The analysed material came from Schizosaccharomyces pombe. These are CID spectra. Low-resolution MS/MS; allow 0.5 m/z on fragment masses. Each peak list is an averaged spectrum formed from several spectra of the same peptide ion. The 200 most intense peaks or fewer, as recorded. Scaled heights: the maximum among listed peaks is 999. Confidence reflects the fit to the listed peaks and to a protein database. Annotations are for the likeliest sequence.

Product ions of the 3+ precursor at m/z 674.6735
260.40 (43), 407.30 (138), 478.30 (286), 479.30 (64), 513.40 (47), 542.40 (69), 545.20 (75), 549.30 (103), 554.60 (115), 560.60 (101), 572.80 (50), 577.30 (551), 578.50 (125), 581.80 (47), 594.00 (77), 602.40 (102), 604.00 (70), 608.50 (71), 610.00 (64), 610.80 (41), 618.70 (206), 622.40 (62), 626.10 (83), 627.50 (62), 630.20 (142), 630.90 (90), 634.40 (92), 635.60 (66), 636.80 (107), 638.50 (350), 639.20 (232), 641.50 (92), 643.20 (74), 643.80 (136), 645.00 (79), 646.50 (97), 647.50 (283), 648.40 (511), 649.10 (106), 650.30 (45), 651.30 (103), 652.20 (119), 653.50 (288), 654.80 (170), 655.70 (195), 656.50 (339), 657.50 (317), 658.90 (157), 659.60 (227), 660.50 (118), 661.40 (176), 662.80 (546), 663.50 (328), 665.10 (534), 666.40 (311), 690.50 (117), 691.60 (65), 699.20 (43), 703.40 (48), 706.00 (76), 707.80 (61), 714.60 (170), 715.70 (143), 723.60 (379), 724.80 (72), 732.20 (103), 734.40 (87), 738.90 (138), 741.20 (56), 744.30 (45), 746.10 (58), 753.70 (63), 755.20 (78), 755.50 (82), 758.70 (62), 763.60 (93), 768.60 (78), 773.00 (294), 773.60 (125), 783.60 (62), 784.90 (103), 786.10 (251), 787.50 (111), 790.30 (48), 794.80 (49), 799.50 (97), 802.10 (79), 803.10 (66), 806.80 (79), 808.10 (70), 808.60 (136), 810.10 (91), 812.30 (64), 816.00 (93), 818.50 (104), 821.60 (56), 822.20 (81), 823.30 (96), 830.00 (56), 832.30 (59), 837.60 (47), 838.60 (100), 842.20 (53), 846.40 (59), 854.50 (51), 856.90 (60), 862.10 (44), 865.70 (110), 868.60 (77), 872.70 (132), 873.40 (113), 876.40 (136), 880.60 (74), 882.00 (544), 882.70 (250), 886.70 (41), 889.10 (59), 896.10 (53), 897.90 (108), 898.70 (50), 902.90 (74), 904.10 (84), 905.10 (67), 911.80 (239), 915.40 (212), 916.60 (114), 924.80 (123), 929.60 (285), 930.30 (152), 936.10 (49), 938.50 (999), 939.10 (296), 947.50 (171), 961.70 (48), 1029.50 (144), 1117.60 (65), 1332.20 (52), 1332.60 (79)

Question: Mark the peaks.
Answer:
mz,ion
938.50,b18^2
577.30,y5
882.00,b17^2
723.60,b14^2
666.40,y12-18^2 or b13^2
773.00,b15^2
478.30,y4
929.60,b18-18^2
915.40,b9
618.70,y11^2
947.50,y17^2
407.30,y3
808.60,b16^2
690.50,y6
554.60,y10^2
916.60,b9 iso1
818.50,y7
732.20,y13^2
799.50,b16-18^2
904.10,y16^2
1332.60,b13
1117.60,b11
691.60,y6 iso1
479.30,y4 iso1
846.40,y15^2

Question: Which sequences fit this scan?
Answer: GASDTQILESDSQIVAM(ox)IK
Reliability: confident

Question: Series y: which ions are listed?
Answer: y3, y4, y5, y6, y7, y10, y11, y13, y15, y16 and y17.

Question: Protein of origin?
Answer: NifU-like protein C1709.19c (SPBC1709.19c, Q9UUB8), residues 144 to 162.